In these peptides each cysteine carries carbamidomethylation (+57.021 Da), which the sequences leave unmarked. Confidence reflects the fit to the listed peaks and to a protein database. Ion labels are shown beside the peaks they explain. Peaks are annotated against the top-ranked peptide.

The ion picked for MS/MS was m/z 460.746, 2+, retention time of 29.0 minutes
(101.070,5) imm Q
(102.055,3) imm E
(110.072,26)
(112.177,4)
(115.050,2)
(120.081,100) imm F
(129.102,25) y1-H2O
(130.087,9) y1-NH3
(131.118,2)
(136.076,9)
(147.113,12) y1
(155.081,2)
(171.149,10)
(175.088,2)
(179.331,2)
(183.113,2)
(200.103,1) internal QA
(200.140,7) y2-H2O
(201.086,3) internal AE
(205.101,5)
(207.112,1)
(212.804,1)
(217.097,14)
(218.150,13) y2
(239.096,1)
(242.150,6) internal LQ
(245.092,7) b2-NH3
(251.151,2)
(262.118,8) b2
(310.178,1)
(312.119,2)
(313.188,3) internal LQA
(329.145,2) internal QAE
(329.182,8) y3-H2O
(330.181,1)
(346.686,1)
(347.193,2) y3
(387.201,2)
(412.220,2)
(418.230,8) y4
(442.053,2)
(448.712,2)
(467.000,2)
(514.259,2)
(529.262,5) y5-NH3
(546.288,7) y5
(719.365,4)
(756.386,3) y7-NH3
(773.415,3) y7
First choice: FNLQAEAK (99%)
Formula: C41H65N11O13 | Calculated mass: 919.4763 Da | Matched intensity: 69% | Backbone bonds with an ion: 7 of 7 | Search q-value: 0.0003 | Source protein: Carboxypeptidase regulatory-like domain-containing protein (TPE_0365, S6A2P8)

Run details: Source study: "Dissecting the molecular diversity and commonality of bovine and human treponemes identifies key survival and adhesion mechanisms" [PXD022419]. Recorded for this sample: organism: Treponema pedis; material: cell pellet. Peptides were produced with trypsin as the protease. Acquisition instrument: Q Exactive.